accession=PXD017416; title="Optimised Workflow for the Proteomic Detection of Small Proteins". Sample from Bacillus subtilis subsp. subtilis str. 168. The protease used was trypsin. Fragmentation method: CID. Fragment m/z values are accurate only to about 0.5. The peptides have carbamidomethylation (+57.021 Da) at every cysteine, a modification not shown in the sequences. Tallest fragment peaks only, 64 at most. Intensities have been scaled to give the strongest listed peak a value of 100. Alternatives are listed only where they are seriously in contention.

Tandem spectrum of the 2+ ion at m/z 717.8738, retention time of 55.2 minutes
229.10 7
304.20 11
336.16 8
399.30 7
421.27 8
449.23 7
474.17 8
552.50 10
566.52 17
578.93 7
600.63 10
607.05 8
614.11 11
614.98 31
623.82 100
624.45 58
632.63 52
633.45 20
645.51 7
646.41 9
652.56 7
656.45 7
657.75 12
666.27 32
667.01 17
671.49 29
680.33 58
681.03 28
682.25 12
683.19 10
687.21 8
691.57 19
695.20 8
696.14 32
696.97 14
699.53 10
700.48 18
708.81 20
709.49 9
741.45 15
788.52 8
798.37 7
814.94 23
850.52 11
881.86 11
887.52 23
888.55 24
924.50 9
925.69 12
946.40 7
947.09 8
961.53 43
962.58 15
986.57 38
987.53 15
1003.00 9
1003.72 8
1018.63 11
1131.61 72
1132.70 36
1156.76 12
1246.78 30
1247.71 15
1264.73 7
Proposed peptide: MFGIGARDLGIDLG - 99%
Modified residues: none
Calculated monoisotopic mass: 1433.7337 Da
Intensity explained: 45%
Bonds covered: 9 of 13
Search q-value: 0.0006
Protein: Cell shape-determining protein MreB (mreB, Q01465)
Location: 1-14
Measured neutral mass: 1433.733 Da
Residues whose order the peaks leave open: G5-L9
Assignments: 304.20 -> y3 | 336.16 -> b3 | 399.30 -> y4-H2O | 421.27 -> a4 | 449.23 -> b4 | 474.17 -> y5 | 566.52 -> b11 2+ | 578.93 -> y12 2+ | 623.82 -> b12 2+ | 652.56 -> y13 2+ | 680.33 -> b13 2+ | 708.81 -> precursor-H2O 2+ | 961.53 -> b9 | 962.58 -> b9 13C | 986.57 -> y10 | 987.53 -> y10 13C | 1018.63 -> b10 | 1131.61 -> b11 | 1132.70 -> b11 13C | 1156.76 -> y12 | 1246.78 -> b12 | 1247.71 -> b12 13C